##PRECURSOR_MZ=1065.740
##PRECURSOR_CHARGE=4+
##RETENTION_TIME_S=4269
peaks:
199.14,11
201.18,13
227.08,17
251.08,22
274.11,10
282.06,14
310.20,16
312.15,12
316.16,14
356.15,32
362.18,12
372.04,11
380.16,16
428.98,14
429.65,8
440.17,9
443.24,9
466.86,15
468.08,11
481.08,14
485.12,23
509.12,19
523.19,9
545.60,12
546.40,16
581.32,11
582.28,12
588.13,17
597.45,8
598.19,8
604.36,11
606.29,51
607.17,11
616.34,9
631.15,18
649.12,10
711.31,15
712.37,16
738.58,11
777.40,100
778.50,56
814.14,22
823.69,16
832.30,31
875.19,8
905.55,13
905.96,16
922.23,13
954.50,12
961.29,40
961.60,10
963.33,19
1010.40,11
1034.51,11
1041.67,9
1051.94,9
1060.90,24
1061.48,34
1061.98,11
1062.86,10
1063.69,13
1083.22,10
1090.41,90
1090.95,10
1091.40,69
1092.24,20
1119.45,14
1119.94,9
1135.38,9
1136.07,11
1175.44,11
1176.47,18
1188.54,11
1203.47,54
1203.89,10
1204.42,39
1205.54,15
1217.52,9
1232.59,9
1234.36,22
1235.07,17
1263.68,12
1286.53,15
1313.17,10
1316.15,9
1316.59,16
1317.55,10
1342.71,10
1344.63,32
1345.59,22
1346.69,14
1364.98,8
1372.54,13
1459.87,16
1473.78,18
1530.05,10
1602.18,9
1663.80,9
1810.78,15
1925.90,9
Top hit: HLEPEPEEEIIAEDYDDDPVDYEATRLEGLPPSWYK - 99%
Calculated mass: 4258.9383 Da
Matched intensity: 37%
Bond coverage: 14 of 35
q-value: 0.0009
Protein's organism: Homo sapiens
Precursor neutral mass: 4258.931 Da
Order not fixed by the main ion series: H1-L2, P4-E5, P6-E7, A12-D16, V20-D21, Y22-L30, P31-W34, Y35-K36
Peak assignments:
mz,ion
310.20,y2
777.40,y6
905.55,y15 2+
1060.90,y18 2+
1176.47,y20 2+
251.08,b2
380.16,b3
606.29,b5
832.30,b7
961.29,b8
481.08,b8 2+
1090.41,b9
545.60,b9 2+
1203.47,b10
1316.59,b11
1119.45,b19 2+
362.18,b3-H2O
1175.44,a10
1372.54,y23 2+ or b23 2+
607.17,b5 13C
778.50,y6 13C
1317.55,b11 13C

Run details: Organism of origin: Homo sapiens. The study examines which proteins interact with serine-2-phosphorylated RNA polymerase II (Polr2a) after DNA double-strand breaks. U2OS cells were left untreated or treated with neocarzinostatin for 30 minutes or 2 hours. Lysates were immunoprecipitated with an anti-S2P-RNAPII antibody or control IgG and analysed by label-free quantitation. Proteolytic enzyme: trypsin. The instrument was Orbitrap Fusion Lumos, and the fragmentation method was HCD. The fragment scans are low resolution (about ±0.5 m/z).